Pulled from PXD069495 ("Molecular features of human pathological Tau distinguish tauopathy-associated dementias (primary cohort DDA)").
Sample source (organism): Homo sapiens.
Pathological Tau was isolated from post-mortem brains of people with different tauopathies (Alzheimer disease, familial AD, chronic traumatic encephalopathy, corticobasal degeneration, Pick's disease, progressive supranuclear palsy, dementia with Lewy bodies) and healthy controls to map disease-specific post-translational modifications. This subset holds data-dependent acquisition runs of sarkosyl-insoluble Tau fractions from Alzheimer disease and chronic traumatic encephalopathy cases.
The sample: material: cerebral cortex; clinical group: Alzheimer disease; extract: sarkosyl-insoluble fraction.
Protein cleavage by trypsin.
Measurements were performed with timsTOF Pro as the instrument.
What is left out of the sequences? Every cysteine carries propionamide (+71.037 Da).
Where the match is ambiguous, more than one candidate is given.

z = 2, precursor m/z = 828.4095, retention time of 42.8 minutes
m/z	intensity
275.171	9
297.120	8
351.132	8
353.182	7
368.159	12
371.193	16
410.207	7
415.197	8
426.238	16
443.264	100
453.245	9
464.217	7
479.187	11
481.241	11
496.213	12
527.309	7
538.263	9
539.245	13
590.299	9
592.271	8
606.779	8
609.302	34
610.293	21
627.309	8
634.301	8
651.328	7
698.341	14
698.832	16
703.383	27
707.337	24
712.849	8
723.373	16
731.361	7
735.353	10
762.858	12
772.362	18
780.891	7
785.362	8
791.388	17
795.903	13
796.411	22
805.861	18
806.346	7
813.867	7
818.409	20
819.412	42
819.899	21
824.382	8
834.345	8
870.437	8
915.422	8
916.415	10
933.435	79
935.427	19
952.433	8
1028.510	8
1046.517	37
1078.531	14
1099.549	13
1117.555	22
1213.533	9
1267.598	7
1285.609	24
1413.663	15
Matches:
1) LEQGQ(-17.03)AIDDLM(+15.99)PAQK, leaning
Peak annotations:
275.171	9	y2
297.120	8	internal-QGQ(-17.03)
351.132	8	unknown
353.182	7	b3-H2O
368.159	12	internal-QGQ(-17.03)A
371.193	16	b3
410.207	7	b4-H2O
415.197	8	unknown
426.238	16	y4-NH3
443.264	100	y4
453.245	9	unknown
464.217	7	unknown
479.187	11	unknown
481.241	11	unknown
496.213	12	unknown
527.309	7	unknown
538.263	9	unknown
539.245	13	b5
590.299	9	y5
592.271	8	b6-H2O
606.779	8	unknown
609.302	34	unknown
610.293	21	unknown
627.309	8	unknown
634.301	8	y12-H2O^2
651.328	7	unknown
698.341	14	y13-H2O^2
698.832	16	y13-NH3^2
703.383	27	y6
707.337	24	y13^2
712.849	8	unknown
723.373	16	b7
731.361	7	unknown
735.353	10	unknown
762.858	12	y14-H2O^2
772.362	18	unknown
780.891	7	unknown
785.362	8	unknown
791.388	17	unknown
795.903	13	unknown
796.411	22	unknown
805.861	18	unknown
806.346	7	unknown
813.867	7	unknown
818.409	20	y7
819.412	42	unknown
819.899	21	precursor-NH3^2
824.382	8	unknown
834.345	8	unknown
870.437	8	unknown
915.422	8	y8-H2O
916.415	10	y8-NH3
933.435	79	y8
935.427	19	unknown
952.433	8	unknown
1028.510	8	y9-H2O
1046.517	37	y9
1078.531	14	unknown
1099.549	13	y10-H2O
1117.555	22	y10
1213.533	9	b11
1267.598	7	y12-H2O
1285.609	24	y12
1413.663	15	y13